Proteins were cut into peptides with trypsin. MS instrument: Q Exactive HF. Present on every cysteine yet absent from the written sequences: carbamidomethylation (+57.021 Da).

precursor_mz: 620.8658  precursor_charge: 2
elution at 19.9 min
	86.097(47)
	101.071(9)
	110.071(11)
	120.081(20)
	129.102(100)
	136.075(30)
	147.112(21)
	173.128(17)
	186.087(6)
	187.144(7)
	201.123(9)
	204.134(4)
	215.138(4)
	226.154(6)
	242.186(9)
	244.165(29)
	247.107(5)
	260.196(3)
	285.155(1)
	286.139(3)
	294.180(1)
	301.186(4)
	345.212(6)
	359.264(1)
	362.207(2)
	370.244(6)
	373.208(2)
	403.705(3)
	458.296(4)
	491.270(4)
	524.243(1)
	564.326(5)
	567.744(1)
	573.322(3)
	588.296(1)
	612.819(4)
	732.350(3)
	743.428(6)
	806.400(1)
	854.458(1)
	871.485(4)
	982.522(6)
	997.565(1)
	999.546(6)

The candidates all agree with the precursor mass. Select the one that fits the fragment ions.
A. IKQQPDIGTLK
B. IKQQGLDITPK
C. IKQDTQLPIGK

The answer is B, IKQQGLDITPK. The counts of b and y ions that match are 9 for A, 12 for B and 7 for C.

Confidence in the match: 0.99
Fragment annotation: 86.097: imm. L/I | 101.071: imm. Q | 129.102: y1-18 | 147.112: y1 | 226.154: y2-18 | 242.186: b2 | 244.165: y2 | 286.139: internal GLD | 345.212: y3 | 370.244: b3 | 458.296: y4 | 491.270: y9-18^2+ | 564.326: y10^2+ | 573.322: y5 | 743.428: y7 | 854.458: y8-17 | 871.485: y8 | 982.522: y9-17 | 997.565: b9 | 999.546: y9